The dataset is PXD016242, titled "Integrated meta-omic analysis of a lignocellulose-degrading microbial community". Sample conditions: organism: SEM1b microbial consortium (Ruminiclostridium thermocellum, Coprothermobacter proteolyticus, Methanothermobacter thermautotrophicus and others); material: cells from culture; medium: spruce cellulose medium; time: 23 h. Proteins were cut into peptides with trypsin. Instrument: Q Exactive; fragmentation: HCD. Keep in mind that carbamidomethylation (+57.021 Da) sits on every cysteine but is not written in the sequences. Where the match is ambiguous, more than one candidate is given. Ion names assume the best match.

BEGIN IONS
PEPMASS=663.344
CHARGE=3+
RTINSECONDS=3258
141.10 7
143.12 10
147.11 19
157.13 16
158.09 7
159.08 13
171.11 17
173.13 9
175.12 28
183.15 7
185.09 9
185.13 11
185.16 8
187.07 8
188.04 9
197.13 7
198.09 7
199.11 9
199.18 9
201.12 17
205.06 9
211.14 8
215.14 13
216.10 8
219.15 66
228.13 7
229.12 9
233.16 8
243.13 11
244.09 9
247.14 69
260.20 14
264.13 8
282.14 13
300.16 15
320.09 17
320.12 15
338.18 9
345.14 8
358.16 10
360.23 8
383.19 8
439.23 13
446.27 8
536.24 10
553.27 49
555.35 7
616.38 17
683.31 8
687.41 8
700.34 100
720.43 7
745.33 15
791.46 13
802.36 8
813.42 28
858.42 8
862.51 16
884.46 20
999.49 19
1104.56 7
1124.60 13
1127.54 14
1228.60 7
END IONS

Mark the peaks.
700.34 is y5, 247.14 is b2, 219.15 is a2, 553.27 is y4, 175.12 is y1, 813.42 is y6, 884.46 is y7, 999.49 is y8, 171.11 is internal PT-CO, 157.13 is internal AL-CO, 300.16 is internal PTT, 1127.54 is y10, 282.14 is internal PTT-H2O, 439.23 is y3, 159.08 is internal TG, 185.13 is internal AL, 536.24 is y4-NH3, 244.09 is internal GAD, 338.18 is y2, 199.11 is internal PT, 216.10 is internal NT, 187.07 is internal AD, 211.14 is internal LP, 360.23 is b3, 683.31 is y5-NH3, 345.14 is internal TGAD, 1228.60 is y11, 1104.56 is b11, 158.09 is y1-NH3, 198.09 is internal NT-H2O, 183.15 is internal LP-CO

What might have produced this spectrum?
FVLPTTTTGADALFNTYR (0.99)

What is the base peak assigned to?
The signal at m/z 700.34 corresponds to y5, namely the last 5 residues (FNTYR), charge 1+.

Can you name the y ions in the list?
y1, y2, y3, y4, y5, y6, y7, y8, y10 and y11.

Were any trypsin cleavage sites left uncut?
None present.